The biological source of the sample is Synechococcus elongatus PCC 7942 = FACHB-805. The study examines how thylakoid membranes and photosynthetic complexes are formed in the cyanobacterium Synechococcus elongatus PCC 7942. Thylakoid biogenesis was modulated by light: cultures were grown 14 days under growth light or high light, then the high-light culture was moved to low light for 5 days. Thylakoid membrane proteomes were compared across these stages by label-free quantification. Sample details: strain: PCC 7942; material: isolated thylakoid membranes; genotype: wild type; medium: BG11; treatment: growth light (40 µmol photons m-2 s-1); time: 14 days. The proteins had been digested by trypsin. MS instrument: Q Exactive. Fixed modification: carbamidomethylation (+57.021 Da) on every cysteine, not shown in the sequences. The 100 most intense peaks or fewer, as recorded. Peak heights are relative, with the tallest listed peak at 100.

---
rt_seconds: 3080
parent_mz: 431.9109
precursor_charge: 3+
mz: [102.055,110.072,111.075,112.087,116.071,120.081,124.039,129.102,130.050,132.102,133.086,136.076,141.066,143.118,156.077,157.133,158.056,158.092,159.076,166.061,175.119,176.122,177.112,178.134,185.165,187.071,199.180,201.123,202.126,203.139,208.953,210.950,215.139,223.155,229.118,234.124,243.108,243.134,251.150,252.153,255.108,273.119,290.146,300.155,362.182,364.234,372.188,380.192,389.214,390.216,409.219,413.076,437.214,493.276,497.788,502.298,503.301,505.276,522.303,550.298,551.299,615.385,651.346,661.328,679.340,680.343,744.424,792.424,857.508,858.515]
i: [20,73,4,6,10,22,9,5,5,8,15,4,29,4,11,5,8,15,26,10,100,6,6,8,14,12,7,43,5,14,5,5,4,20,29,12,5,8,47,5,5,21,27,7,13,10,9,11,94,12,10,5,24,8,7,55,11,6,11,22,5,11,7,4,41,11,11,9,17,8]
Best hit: GELHLEILVDR - 99%
Modifications: none; Elemental formula: C57H96N16O18; Share of listed intensity explained: 73%; Bonds covered: 9 of 10; From protein: Elongation factor G (fusA, Q31PV4); Residues: 454-464; Observed mass: 1292.711 Da; Cleavage: one end was not made by the enzyme
Annotated peaks: 175.119 = y1; 389.214 = y3; 110.072 = imm H; 502.298 = y4; 251.150 = int LH; 679.340 = b6; 290.146 = y2; 159.076 = a2; 437.214 = b4; 550.298 = b5; 273.119 = y2-17; 102.055 = imm E; 223.155 = int LH-28; 857.508 = y7; 158.092 = y1-17; 362.182 = int ELH-18; 390.216 = y3 M+1; 187.071 = b2; 744.424 = y6; 615.385 = y5; 680.343 = b6 M+1; 380.192 = int ELH; 503.301 = y4 M+1; 522.303 = a5; 409.219 = a4; 364.234 = int LHL; 792.424 = b7; 372.188 = y3-17; 243.134 = int EL; 493.276 = int ELHL; 858.515 = y7 M+1; 651.346 = a6; 497.788 = y8^2; 300.155 = b3; 112.087 = imm R-17; 176.122 = y1 M+1; 252.153 = int LH M+1; 551.299 = b5 M+1; 215.139 = int EL-28; 661.328 = b6-18; 111.075 = imm H M+1